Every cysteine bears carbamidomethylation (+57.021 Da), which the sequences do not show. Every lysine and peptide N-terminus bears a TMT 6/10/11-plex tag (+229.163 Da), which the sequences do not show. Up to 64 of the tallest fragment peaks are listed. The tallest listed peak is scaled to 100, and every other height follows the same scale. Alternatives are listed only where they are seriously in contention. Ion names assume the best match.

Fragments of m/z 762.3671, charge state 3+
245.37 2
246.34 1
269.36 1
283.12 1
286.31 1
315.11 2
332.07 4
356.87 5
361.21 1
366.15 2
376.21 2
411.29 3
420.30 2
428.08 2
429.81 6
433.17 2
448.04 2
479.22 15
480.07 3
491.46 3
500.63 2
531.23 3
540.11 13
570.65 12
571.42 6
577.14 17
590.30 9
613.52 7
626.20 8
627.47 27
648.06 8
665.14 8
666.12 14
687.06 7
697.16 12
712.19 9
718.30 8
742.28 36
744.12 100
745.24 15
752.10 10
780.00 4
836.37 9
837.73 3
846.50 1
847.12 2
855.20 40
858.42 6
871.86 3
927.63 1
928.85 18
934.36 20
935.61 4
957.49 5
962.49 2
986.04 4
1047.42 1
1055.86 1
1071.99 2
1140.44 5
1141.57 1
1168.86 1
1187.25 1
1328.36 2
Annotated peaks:
y2 315.11
y4 577.14
y5 934.36
y8 1328.36
b7 858.42
b8 957.49
b12(2+) 855.20
b13(2+) 928.85
b14(2+) 986.04
y3-H3PO4 332.07
y5-H3PO4 836.37
b6-H2O 712.19
b10-H3PO4 1140.44
b10-H3PO4(2+) 570.65
b11-H3PO4(2+) 627.47
y4-H3PO4 or b8(2+) 479.22
b10-H3PO4 iso1 1141.57
Assignment: GGSISVQVNS[+79.9663]IKFDS[+79.9663]E - 0.98
Elemental formula: C87[13C]8H157N21[15N]2O37P2
Precursor mass error: -0.0 ppm
Share of listed intensity explained: 37%
Protein match: Nucleolar and coiled-body phosphoprotein 1 (NOLC1, Q14978)
Stretches of unproven order: G1-Q7, N9-I11, S15-E16

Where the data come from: The sample was obtained from Homo sapiens. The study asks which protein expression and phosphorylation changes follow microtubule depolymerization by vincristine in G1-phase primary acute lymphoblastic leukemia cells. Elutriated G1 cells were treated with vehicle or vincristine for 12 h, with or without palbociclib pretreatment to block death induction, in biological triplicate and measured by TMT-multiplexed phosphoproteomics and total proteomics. Experimental condition: strain: ALL-5 primary acute lymphoblastic leukemia cells; material: cells (G1 phase, elutriated); health: acute lymphoblastic leukemia; medium: Iscove's Modified Dulbecco's Medium with supplements; extract: phosphopeptide enriched (TiO2 and Fe-NTA). Digestion of the proteins employed trypsin. Instrument for these spectra: Orbitrap Fusion Lumos. MS2 resolution: low (0.5 m/z tolerance).